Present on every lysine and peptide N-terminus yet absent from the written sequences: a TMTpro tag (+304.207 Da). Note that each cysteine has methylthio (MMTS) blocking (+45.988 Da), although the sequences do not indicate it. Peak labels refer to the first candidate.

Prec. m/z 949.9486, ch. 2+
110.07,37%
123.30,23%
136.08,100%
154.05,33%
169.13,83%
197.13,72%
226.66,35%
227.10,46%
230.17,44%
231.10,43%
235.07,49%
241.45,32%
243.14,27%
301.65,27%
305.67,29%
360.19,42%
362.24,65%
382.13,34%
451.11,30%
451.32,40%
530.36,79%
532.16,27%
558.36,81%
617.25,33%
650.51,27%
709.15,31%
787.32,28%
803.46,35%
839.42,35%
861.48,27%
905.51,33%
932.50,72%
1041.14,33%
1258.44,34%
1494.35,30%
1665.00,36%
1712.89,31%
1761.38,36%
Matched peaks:
136.08 Imm-Y
231.10 y2-CH4SO
360.19 PVY internal
362.24 b1
382.13 y3
530.36 a3
558.36 b3
803.46 b6
932.50 b7
Candidates, best first:
1. GPVSGTEPEPVYSM(ox)E (0.70)
Measured neutral mass: 1897.883 Da

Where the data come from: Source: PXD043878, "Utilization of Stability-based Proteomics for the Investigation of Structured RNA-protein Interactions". Species sampled: Homo sapiens. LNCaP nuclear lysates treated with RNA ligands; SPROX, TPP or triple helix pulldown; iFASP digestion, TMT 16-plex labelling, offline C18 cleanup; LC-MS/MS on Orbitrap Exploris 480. Sample details: strain: LNCaP; material: nuclear lysate. Digestion was done with trypsin. Tandem mass spectra were obtained on Orbitrap Exploris 480 by means of HCD fragmentation.